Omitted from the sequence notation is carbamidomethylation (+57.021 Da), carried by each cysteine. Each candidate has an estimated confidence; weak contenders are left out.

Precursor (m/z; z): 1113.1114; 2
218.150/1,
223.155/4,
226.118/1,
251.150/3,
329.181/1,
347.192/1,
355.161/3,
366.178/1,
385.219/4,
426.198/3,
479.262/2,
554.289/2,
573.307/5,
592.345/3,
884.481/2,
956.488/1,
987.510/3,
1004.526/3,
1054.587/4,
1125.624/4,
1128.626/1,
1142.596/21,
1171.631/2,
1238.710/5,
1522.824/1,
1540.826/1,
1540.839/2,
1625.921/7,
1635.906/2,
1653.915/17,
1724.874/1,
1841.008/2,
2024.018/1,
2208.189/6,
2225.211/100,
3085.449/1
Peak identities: 218.150: y2 | 347.192: y3 | 987.510: y9 | 1171.631: y11 | 1841.008: y18 | 385.219: b3 | 884.481: b8 | 1054.587: b10 | 1125.624: b11 | 1238.710: b12 | 1540.839: b15 | 1653.915: b16 | 329.181: y3-H2O | 554.289: y5-H2O | 1522.824: b15-H2O | 1635.906: b16-H2O | 1625.921: a16 | 2225.211: parent | 355.161: int. PQE | 426.198: int. PQEA
First choice: RLDGSIIEAVAITNSIPQEAK
How sure: 90%
Competing matches: n/a
Modifications: none | Molecular formula: C96H165N27O33 | Error: +0.9 ppm | Bond coverage: 9 of 20 | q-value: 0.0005 | Organism: Nematostella vectensis | Neutral mass: 2224.208 Da

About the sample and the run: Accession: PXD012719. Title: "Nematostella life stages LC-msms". The origin of the sample is Nematostella vectensis. The digestion used trypsin. The measurements were made on Q Exactive. Peaks come from MaxQuant's processed lists, in which most multiply charged fragments are given as 1+.